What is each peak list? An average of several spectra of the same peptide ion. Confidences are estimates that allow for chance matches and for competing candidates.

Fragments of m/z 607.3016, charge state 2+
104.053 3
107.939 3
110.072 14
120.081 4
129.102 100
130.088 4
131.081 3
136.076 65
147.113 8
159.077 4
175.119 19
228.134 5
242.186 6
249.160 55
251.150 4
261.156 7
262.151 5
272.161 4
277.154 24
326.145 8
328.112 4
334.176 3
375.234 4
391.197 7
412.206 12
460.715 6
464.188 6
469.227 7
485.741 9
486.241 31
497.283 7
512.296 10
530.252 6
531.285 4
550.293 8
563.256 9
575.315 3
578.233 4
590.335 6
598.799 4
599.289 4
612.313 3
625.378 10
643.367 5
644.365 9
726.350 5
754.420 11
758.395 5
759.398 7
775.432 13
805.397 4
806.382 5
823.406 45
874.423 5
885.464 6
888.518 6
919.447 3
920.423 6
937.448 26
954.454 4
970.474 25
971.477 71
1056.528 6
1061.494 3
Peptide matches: {"YLNPNDHVNK": "99%"}
Mods: none
Molecular formula: C53H80N16O17
Monoisotopic mass: 1212.5887 Da
Bond coverage: 7 of 9
Protein's organism: Escherichia coli
Matched peaks: 129.102 is y1-H2O+, 136.076 is imm(Y), 249.160 is a2+, 823.406 is y7+, 937.448 is y8+, 277.154 is b2+, 110.072 is imm(H), 412.206 is y7++, 563.256 is internal PNDHV, 147.113 is y1+, 326.145 is internal NPN, 469.227 is y8++, 497.283 is y4+, 391.197 is b3+, 261.156 is y2+, 920.423 is y8-NH3+, 460.715 is y8-NH3++, 464.188 is internal PNDH, 726.350 is y6+, 806.382 is y7-NH3+, 228.134 is internal LN, 805.397 is y7-H2O+, 130.088 is y1-NH3+, 612.313 is y5+

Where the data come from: Organism of origin: Escherichia coli. Fragmentation | HCD.